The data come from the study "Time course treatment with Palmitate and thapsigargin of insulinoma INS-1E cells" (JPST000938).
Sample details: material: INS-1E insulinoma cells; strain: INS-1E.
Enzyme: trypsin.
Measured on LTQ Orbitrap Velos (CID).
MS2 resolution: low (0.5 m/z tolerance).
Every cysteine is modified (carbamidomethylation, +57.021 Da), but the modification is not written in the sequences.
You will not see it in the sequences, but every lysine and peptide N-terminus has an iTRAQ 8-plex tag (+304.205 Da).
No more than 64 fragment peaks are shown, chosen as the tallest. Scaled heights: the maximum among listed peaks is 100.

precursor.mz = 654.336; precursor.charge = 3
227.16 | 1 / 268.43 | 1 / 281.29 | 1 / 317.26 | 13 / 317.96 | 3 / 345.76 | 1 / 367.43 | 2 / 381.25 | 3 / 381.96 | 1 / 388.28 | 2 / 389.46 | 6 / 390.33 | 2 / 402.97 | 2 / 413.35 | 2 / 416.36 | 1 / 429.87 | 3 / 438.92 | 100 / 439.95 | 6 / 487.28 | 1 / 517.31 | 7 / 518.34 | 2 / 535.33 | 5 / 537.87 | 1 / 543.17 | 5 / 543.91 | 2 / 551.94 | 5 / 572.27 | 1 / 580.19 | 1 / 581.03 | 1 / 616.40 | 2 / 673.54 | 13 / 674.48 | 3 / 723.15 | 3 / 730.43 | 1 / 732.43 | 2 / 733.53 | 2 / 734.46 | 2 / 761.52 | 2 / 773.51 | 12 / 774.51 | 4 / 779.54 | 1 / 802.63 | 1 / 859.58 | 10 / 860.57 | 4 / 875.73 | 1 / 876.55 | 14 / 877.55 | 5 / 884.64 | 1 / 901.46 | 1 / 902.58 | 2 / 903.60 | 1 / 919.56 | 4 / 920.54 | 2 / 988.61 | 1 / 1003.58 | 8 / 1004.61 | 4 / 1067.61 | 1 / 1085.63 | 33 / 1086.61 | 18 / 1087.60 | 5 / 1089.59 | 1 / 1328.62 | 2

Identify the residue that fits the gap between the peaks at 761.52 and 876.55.
A gap of 115.03 fits aspartate (D), residue mass 115.03.

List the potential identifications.
1. RGDGADPEGEGVTLQR | secure, 99%

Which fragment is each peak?
b6(2+) 438.92; y10 1085.63; y10+i 1086.61; b6 876.55; b3(2+) 317.26; y6 or b11(2+) 673.54; b13(2+) 773.51; y8 859.58; y4 517.31; b8(2+) 551.94; b6+i 877.55; y8+i 860.57; b5(2+) 381.25; b12(2+) 723.15; b5 761.52; y9 988.61

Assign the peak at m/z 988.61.
m/z 988.61 corresponds to y9, i.e. the last 9 residues (EGEGVTLQR), charge 1+.